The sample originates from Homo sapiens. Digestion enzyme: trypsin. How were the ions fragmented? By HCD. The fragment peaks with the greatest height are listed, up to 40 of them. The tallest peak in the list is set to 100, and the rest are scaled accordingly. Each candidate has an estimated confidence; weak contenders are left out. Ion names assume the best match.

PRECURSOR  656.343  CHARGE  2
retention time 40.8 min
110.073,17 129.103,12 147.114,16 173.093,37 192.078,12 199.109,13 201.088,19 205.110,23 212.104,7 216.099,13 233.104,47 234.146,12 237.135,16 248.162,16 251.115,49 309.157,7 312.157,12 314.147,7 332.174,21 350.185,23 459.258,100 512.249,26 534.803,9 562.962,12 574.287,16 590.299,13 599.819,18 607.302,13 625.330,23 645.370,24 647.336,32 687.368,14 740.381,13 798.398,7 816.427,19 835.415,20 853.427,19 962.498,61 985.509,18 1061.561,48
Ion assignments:
mz,ion
147.114,y1
248.162,y2
459.258,y4
574.287,y5
687.368,y6
962.498,y8
1061.561,y9
599.819,y10²⁺
251.115,b2
350.185,b3
853.427,b7
129.103,y1-H2O
798.398,y7-NH3
233.104,b2-H2O
332.174,b3-H2O
607.302,b5-H2O
835.415,b7-H2O
647.336,parent-H2O²⁺
212.104,int PN
216.099,int NT
237.135,int HV
110.073,imm. H
Candidate: [+42.0106]-AHVFQIDPNTK (99%)
Intensity explained: 66%
Bond coverage: 8 of 10